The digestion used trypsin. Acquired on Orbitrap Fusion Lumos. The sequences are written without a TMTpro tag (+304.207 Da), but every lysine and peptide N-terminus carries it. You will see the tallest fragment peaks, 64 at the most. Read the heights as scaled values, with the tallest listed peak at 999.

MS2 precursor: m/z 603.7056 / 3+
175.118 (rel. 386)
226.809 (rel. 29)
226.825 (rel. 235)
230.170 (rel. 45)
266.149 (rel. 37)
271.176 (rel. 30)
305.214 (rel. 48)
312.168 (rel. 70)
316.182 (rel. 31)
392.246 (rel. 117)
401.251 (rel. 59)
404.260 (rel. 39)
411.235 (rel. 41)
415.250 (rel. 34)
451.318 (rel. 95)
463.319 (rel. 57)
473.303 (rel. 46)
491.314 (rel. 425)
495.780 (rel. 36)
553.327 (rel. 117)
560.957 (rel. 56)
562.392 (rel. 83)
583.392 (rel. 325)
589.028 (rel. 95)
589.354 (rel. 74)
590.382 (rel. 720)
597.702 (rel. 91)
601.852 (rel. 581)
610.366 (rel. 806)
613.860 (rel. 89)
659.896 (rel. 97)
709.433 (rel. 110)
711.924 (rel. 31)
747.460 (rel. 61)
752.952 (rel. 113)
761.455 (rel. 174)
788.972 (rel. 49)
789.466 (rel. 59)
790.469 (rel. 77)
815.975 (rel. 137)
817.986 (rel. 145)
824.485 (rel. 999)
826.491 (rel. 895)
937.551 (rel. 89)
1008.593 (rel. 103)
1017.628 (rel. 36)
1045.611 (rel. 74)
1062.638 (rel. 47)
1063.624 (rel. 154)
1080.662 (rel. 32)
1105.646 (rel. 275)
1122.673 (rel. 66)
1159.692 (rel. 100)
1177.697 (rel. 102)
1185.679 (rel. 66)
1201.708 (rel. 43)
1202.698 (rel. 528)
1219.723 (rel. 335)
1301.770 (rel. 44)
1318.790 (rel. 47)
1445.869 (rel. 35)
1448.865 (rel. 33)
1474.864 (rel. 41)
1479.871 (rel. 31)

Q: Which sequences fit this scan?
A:
  SVVPPATNRPVVLR (0.99)

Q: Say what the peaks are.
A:
175.118 → y1
266.149 → internal-PPA
271.176 → y2-NH3
305.214 → tag ion
392.246 → b1
463.319 → a2
473.303 → b2-H2O
491.314 → b2
553.327 → y10-NH3^2
562.392 → a3
583.392 → y5
590.382 → b3
597.702 → precursor-H2O^3
601.852 → y11-NH3^2
610.366 → y11^2
613.860 → b9^2
659.896 → y12^2
709.433 → y13^2
711.924 → b11^2
761.455 → b12^2
937.551 → y8-NH3
1008.593 → y9-NH3
1105.646 → y10-NH3
1122.673 → y10
1201.708 → y11-H2O
1202.698 → y11-NH3
1219.723 → y11
1301.770 → y12-NH3
1318.790 → y12

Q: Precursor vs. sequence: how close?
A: Theoretical m/z = 603.7058, thus error = -0.4 ppm.

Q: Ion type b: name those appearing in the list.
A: b1, b2, b3, b9, b11 and b12.

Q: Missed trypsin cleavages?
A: No missed sites.